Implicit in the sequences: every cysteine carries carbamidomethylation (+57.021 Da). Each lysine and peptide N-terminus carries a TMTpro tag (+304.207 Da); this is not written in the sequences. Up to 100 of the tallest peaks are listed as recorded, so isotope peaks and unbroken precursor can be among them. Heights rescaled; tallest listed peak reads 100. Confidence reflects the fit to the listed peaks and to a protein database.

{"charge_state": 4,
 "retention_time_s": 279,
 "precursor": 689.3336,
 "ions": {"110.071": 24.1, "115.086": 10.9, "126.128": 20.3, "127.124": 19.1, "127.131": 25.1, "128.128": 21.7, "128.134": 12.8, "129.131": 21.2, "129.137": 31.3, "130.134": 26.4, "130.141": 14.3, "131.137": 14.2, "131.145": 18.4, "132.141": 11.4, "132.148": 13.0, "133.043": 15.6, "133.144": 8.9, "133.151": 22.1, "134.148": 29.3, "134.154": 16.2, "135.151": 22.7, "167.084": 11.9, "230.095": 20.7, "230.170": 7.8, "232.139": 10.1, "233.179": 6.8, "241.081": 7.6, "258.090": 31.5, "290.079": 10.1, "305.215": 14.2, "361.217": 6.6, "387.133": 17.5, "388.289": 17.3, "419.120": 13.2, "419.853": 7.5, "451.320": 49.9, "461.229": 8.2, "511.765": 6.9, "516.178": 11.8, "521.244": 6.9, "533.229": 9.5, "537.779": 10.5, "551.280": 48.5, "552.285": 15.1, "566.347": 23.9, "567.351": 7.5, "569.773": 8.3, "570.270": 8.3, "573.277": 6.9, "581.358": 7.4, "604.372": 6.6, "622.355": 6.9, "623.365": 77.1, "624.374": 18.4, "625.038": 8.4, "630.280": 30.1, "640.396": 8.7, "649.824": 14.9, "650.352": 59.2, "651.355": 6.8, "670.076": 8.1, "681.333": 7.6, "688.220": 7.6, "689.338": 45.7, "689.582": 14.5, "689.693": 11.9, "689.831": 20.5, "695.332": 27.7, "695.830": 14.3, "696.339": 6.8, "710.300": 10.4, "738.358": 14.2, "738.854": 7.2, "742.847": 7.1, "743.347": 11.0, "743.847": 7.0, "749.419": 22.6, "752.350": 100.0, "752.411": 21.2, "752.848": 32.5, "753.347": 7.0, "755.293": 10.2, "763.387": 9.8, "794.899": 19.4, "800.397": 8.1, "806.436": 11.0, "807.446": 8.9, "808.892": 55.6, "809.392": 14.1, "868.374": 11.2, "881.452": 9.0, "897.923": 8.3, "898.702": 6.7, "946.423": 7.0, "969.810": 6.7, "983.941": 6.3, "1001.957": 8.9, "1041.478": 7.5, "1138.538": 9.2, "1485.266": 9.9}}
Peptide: MDVVGTGQCHNIPCEEGDK, probability 99%
PTMs: only the fixed ones | Theoretical neutral mass: 2753.3068 Da | Error: -0.6 ppm | Share of listed intensity explained: 78% | Bond coverage: 13 of 18 | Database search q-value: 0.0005 | Protein match: Gamma-interferon-inducible protein 16 (IFI16, Q16666) | Location: 343-361 | Protein's organism: Homo sapiens | Neutral mass: 2753.305 Da | Residues the ladder does not order: M1-D2, T6-H10
Peak annotations:
m/z 110.071: immonium H
m/z 126.128: reporter
m/z 127.124: reporter
m/z 127.131: reporter
m/z 128.128: reporter
m/z 128.134: reporter
m/z 129.131: reporter
m/z 129.137: reporter
m/z 130.134: reporter
m/z 130.141: reporter
m/z 131.137: reporter
m/z 131.145: reporter
m/z 132.141: reporter
m/z 132.148: reporter
m/z 133.043: immonium C(cam)
m/z 133.144: reporter
m/z 133.151: reporter
m/z 134.148: reporter
m/z 134.154: reporter
m/z 135.151: reporter
m/z 230.095: int(PC-CO)
m/z 258.090: int(PC)
m/z 290.079: int(CE)
m/z 305.215: cleaved tag
m/z 387.133: int(PCE)
m/z 419.120: int(CEE)
m/z 451.320: y1
m/z 516.178: int(PCEE)
m/z 521.244: y6++
m/z 551.280: b2
m/z 552.285: b2 iso1
m/z 566.347: y2
m/z 567.351: y2 iso1
m/z 569.773: y7++
m/z 570.270: y7++ iso1
m/z 622.355: a3
m/z 623.365: y3
m/z 624.374: y3 iso1
m/z 650.352: b3
m/z 651.355: b3 iso1
m/z 688.220: int(PCEEGD)
m/z 689.338: precursor++++
m/z 689.582: precursor++++ iso1
m/z 689.831: precursor++++ iso2
m/z 695.332: b10++
m/z 695.830: b10++ iso1
m/z 742.847: y10-H2O++
m/z 743.347: b11-H2O++
m/z 743.847: b11-H2O++ iso1
m/z 749.419: b4
m/z 752.350: b11++
m/z 752.411: y4
m/z 752.848: b11++ iso1
m/z 753.347: b11++ iso2
m/z 806.436: b5
m/z 807.446: b5 iso1
m/z 808.892: b12++
m/z 809.392: b12++ iso1
m/z 881.452: y5
m/z 1001.957: b15++
m/z 1041.478: y6
m/z 1138.538: y7

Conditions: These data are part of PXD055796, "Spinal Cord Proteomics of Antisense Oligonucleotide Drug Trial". Source species: Homo sapiens. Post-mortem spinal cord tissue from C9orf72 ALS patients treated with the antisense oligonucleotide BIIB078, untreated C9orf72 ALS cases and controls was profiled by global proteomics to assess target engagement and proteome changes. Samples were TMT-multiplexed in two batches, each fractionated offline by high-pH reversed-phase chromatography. Experimental condition: run type: fraction series; material: spinal cord tissue; extract: high-pH reversed-phase peptide fraction; fraction: 60. Proteolysis: trypsin. Setup: Orbitrap Astral, HCD.